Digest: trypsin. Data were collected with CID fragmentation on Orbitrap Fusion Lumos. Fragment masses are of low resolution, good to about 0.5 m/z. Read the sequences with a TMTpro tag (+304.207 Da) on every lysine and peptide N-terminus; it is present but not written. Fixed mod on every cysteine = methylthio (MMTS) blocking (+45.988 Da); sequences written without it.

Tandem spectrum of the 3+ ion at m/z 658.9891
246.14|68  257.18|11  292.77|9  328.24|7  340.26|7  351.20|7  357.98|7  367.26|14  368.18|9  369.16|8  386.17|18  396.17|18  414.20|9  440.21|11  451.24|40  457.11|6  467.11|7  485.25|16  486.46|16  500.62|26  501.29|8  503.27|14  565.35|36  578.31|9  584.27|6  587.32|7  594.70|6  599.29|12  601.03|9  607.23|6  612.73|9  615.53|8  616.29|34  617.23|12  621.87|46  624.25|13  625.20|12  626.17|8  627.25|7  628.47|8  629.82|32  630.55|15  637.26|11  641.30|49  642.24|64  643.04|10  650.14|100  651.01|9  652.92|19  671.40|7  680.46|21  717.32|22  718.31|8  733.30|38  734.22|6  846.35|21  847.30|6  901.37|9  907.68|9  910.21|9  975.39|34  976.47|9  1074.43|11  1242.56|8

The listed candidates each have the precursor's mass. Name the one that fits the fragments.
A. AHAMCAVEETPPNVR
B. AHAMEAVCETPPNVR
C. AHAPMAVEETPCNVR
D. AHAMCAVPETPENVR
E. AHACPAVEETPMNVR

Which one? E, AHACPAVEETPMNVR.

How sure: 99%
Fragment assignments: 621.87 y11 2+, 451.24 b6 2+, 733.30 b4, 565.35 b8 2+, 616.29 y5, 975.39 y8, 629.82 b9 2+, 500.62 b7 2+, 717.32 y6, 846.35 y7, 680.46 b10 2+, 652.92 p-H2O 3+, 485.25 a2, 367.26 b4 2+, 617.23 y5 M+1, 599.29 y5-NH3, 257.18 b2 2+ or y2-NH3, 1074.43 y9, 976.47 y8 M+1, 901.37 b6, 612.73 y11-H2O 2+, 292.77 b3 2+, 718.31 y6 M+1, 1242.56 y11, 671.40 b10-H2O 2+, 584.27 b3, 847.30 y7 M+1, 734.22 b4 M+1